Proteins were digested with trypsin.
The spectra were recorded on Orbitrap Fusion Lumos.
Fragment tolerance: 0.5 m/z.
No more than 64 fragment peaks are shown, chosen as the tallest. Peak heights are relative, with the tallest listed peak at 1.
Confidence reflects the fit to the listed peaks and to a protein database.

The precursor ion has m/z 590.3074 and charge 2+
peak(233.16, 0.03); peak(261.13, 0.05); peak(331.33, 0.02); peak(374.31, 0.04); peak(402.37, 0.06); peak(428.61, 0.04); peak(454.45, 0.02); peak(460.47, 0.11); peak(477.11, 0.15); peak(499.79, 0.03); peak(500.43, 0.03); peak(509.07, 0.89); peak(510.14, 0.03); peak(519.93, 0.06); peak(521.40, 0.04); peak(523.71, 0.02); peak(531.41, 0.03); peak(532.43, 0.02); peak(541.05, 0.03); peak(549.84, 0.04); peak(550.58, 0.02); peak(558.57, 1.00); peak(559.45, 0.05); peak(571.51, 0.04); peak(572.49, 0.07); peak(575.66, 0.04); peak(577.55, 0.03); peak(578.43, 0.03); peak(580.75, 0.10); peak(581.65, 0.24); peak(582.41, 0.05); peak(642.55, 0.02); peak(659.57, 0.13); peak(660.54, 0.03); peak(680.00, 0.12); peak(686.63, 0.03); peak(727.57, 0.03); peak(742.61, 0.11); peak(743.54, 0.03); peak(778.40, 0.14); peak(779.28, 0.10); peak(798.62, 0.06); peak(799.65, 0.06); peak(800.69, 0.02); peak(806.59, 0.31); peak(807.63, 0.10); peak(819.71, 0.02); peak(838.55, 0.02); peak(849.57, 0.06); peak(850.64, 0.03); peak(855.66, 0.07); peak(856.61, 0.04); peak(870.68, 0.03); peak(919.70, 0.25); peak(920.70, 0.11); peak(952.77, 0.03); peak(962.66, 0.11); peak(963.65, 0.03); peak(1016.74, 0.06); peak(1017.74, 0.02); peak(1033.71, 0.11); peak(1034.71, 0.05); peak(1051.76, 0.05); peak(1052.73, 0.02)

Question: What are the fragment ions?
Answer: 331.33 y3 +LAK, 402.37 y4 +A, 531.41 y5 +E, 659.57 y6 +Q, 806.59 y7 +M[+15.9949], 919.70 y8 +I, 460.47 y8²⁺, 509.07 y9²⁺ +P, 374.31 b3 +YPI, 521.40 b4 +M[+15.9949], 778.40 b6 +QE, 849.57 b7 +A, 962.66 b8 +L, 1033.71 b9 +A, 642.55 y6-NH3, 581.65 parent-H2O²⁺, 660.54 y6 13C, 807.63 y7 13C, 850.64 b7 13C, 920.70 y8 13C, 963.65 b8 13C, 1034.71 b9 13C

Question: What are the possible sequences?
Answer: YPIM[+15.9949]QEALAK (0.99)

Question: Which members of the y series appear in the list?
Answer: y3, y4, y5, y6, y7, y8 and y9.